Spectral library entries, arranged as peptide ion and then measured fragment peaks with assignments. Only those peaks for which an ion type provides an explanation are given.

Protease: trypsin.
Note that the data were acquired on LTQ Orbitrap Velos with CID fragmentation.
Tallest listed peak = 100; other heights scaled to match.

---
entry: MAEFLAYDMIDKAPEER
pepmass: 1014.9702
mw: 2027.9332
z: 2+
mz: [1854.811,1725.775,1550.749,1499.684,1481.679,1437.661,1428.650,1420.641,1366.626,1300.559,1203.563,1185.532,1157.531,1088.538,1072.444,957.500,949.451,941.406,923.386,913.934,849.409,844.413,826.380,808.368,798.380,775.872,729.387,719.336,683.810,663.314,601.292,592.278,574.265,564.283,530.255,513.227,479.193,461.238,348.156,332.128,304.160]
int: [5,10,11,38,11,43,7,3,44,16,40,17,2,49,14,20,5,16,3,10,21,39,12,2,2,8,100,7,2,14,51,7,2,4,61,3,5,3,3,2,8]
assignment: ["b16","b15","y13","b13","b13-H2O","y12","b12","y12-NH3","y11","b11","y10","b10","a10","y9","b9","y8","y16(2+)","b8","b8-H2O","y15(2+)","y14(2+)","y7","b7","b7-H2O","a7","y13(2+)","y6","y12(2+)","y11(2+)","b6","y5","b5","b5-H2O","a5","y4","y4-NH3","b4","internal-AEFL","internal-AEF","b3","y2"]
Probability correct: 99%

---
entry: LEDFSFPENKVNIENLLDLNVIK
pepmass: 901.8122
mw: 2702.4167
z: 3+
mz: [1279.158,1270.649,1231.153,1223.123,1222.625,1170.670,1116.569,1116.067,1100.107,1059.519,1056.590,1041.630,1002.006,993.487,983.052,945.463,936.953,927.590,880.404,831.902,814.500,767.880,767.377,739.326,721.318,711.336,710.838,701.417,586.390,473.307]
int: [13,8,11,29,16,27,28,15,11,14,12,30,16,12,54,44,16,14,9,19,100,15,13,27,11,12,9,51,15,18]
assignment: ["b22(2+)","b22-NH3(2+)","y21(2+)","b21(2+) M+1","b21(2+)","y10","b19(2+) M+1","b19(2+)","y19(2+)","b18(2+)","y18(2+)","y9","b17(2+)","b17-NH3(2+)","y17(2+)","b16(2+)","b16-NH3(2+)","y8","b15-NH3(2+)","b14(2+)","y7","b13(2+) M+1","b13(2+)","b6","b6-H2O","a6","b12(2+)","y6","y5","y4"]
Probability correct: 99%